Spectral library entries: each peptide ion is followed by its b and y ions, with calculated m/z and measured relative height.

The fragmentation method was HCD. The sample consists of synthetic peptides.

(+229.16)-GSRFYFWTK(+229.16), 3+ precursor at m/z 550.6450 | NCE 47
265.6660 51 [b3++]
287.1917 18 [b1]
339.2003 9 [b4++]
374.2237 22 [b2]
376.2757 100 [y1]
420.7319 9 [b5++]
477.3234 97 [y2]
494.2661 9 [b6++]
530.3248 8 [b3]
587.3058 3 [b7++]
663.4027 32 [y3]
677.3932 3 [b4]
810.4711 12 [y4]
840.4565 3 [b5]
973.5345 3 [y5]
987.5250 3 [b6]
1120.6029 2 [y6]

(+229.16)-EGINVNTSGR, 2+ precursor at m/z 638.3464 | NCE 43
175.1190 42 [y1]
232.1404 12 [y2]
319.1725 15 [y3]
359.2128 38 [b1]
416.2343 56 [b2]
420.2201 14 [y4]
529.3184 45 [b3]
534.2631 12 [y5]
633.3315 10 [y6]
643.3613 100 [b4]
742.4297 28 [b5]
747.3744 13 [y7]
856.4726 18 [b6]
860.4584 3 [y8]
917.4799 29 [y9]
957.5203 3 [b7]
1044.5522 1 [b8]

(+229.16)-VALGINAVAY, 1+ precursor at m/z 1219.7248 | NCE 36
329.2386 50 [b1]
400.2757 73 [b2]
513.3598 47 [b3]
570.3813 100 [b4]
683.4653 35 [b5]
797.5082 76 [b6]
868.5453 47 [b7]
967.6138 14 [b8]
1038.6509 4 [b9]

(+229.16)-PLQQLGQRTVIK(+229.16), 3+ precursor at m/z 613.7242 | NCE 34
327.2230 2 [b1]
376.2757 100 [y1]
440.3070 24 [b2]
489.3598 44 [y2]
515.8322 5 [y7++]
568.3656 35 [b3]
572.3742 3 [y8++]
575.8483 8 [b8++]
588.4282 20 [y3]
626.3722 8 [b9++]
636.4035 12 [y9++]
675.9064 6 [b10++]
689.4759 30 [y4]
696.4242 38 [b4]
700.4328 14 [y10++]
732.4484 14 [b11++]
756.9748 9 [y11++]
809.5082 21 [b5]
866.5297 15 [b6]
994.5883 9 [b7]
1143.7411 5 [y8]
1271.7997 5 [y9]

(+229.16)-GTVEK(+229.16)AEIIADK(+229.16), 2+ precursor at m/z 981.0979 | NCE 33
287.1917 4 [b1]
376.2757 100 [y1]
388.2393 7 [b2]
487.3078 9 [b3]
491.3027 16 [y2]
562.3398 25 [y3]
587.3476 9 [b7++]
616.3503 10 [b4]
643.8896 8 [b8++]
673.4264 14 [y8++]
675.4238 16 [y4]
700.4317 11 [b9++]
735.9503 6 [b10++]
737.9477 3 [y9++]
787.4819 4 [y10++]
788.5079 10 [y5]
793.4637 23 [b11++]
838.0057 5 [y11++]
917.5505 12 [y6]
973.6083 17 [b5]
988.5876 13 [y7]
1044.6454 10 [b6]
1173.6880 17 [b7]
1286.7720 15 [b8]
1345.8456 8 [y8]
1399.8561 15 [b9]
1470.8932 7 [b10]
1585.9202 27 [b11]